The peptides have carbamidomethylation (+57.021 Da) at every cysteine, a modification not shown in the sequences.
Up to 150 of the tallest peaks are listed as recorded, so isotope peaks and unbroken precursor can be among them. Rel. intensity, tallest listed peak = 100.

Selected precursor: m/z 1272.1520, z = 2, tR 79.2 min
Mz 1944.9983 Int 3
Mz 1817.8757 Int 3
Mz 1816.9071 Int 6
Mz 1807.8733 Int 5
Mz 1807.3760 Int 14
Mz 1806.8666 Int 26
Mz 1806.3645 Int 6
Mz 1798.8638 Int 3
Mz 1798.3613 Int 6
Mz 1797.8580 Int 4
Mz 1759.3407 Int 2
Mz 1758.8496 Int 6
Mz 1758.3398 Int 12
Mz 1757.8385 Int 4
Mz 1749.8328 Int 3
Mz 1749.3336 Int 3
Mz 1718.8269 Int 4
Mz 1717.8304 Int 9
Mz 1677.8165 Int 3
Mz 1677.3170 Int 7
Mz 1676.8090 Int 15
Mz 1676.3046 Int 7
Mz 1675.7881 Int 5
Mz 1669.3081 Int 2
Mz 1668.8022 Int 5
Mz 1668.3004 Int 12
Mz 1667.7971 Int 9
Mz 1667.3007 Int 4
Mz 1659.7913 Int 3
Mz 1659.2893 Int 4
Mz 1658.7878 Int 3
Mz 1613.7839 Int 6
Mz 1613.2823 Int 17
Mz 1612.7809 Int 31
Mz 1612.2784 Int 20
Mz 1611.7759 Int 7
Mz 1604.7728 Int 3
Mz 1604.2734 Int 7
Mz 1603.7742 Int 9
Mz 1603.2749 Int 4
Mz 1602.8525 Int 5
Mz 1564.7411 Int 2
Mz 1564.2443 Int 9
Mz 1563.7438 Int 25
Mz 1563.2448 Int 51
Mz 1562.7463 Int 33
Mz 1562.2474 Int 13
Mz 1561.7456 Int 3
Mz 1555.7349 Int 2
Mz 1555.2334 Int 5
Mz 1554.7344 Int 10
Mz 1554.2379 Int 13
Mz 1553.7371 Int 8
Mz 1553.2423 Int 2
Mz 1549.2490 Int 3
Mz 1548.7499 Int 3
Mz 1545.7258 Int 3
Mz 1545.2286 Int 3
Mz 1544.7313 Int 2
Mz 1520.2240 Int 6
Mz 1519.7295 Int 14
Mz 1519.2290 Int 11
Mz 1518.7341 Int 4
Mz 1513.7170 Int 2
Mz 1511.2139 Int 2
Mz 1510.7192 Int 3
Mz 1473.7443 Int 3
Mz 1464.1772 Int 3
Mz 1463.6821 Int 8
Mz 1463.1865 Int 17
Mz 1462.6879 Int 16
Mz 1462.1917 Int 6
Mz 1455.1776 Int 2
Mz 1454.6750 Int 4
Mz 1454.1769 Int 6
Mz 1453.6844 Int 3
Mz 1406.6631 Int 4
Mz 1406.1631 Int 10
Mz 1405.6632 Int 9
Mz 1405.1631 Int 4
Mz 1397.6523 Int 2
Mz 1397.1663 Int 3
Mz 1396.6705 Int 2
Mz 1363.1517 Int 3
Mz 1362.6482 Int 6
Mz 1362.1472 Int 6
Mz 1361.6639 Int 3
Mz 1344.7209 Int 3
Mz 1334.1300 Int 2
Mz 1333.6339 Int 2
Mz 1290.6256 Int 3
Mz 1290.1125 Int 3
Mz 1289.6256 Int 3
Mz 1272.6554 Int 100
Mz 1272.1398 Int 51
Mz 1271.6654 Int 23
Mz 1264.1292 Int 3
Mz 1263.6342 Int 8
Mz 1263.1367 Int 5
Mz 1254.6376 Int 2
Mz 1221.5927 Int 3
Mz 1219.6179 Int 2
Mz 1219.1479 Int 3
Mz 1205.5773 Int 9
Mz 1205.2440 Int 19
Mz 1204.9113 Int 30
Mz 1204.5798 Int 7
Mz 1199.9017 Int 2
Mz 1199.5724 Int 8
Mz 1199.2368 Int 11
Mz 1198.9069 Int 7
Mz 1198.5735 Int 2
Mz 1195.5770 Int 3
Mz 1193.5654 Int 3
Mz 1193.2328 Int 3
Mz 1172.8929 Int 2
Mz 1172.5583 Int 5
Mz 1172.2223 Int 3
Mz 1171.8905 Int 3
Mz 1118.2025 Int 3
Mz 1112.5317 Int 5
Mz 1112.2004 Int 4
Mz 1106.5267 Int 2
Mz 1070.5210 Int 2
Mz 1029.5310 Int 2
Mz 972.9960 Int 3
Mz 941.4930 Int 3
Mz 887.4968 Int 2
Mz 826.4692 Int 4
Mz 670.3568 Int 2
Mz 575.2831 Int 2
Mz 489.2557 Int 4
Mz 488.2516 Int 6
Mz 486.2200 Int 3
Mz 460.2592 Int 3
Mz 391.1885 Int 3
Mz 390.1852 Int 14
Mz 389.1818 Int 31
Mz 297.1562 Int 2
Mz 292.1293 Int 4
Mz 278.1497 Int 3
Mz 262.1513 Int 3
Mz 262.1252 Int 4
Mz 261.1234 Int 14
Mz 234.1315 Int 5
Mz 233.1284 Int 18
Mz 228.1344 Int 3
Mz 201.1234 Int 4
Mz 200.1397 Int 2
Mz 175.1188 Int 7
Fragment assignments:
  175.1188 y1 +R
  887.4968 y7
  1344.7209 y11
  1473.7443 y12 +E
  1717.8304 y14 +DE
  1816.9071 y15 +V
  1944.9983 y16 +K
  972.9960 y16^2
  1029.5310 y17^2 +L
  228.1344 b2 +LN
  486.2200 b4 +EE
  826.4692 b7 +LKV
  941.4930 b8 +D
  1070.5210 b9 +E
  1199.5724 b10 +E
  200.1397 a2
  1263.1367 parent-H2O^2
  1272.1398 parent^2
  1263.6342 parent-H2O^2 isotope
  1264.1292 parent-H2O^2 2nd isotope
  1718.8269 y14 isotope
Match: LNEELKVDEETQEVLENLKDR
Match probability: 90%
Formula: C107H179N29O42
Calculated monoisotopic mass: 2542.2762 Da
Error: +5.2 ppm
Protein: 45 kDa calcium-binding protein (SDF4, Q9BRK5)
Measured neutral mass: 2542.289 Da
Order taken from the database: L1-N2, T11-V14, L15-D20

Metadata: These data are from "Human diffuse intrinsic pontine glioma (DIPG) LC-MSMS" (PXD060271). Species: Homo sapiens. Experimental condition: material: cells; extract: anti-Flag immunoprecipitation. Digestion protease: trypsin. Measured on Q Exactive HF (HCD).